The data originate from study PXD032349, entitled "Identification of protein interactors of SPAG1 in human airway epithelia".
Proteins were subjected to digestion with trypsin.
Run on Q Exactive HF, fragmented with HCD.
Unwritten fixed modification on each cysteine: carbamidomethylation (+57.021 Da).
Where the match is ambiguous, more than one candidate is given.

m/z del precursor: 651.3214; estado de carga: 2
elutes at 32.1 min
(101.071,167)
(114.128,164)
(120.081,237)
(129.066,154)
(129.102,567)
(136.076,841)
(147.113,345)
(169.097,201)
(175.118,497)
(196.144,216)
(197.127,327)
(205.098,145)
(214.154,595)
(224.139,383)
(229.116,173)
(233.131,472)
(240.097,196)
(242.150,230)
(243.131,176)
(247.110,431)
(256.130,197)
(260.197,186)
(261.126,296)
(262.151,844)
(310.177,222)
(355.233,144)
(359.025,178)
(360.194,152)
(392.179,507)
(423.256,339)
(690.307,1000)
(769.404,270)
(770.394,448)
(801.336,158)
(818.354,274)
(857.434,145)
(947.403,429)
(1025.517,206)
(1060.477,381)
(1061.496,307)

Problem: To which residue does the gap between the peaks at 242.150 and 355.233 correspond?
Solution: The match is leucine or isoleucine (L/I): gap 113.083, residue mass 113.084.

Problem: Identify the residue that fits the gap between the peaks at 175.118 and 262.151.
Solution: The difference is 87.033, which corresponds to serine (S), residue mass 87.032.

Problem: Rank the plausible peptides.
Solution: {"QLLEQPESDSR": "very strong"}

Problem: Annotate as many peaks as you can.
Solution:
175.118	y1
262.151	y2
690.307	y6
818.354	y7
947.403	y8
1060.477	y9
242.150	b2
355.233	b3
801.336	y7-NH3
224.139	b2-H2O
101.071	a1
214.154	a2

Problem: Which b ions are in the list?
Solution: b2 and b3.

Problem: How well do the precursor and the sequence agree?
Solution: Against the calculated m/z of 651.3202, the error is +1.8 ppm.

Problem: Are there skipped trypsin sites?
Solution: None present.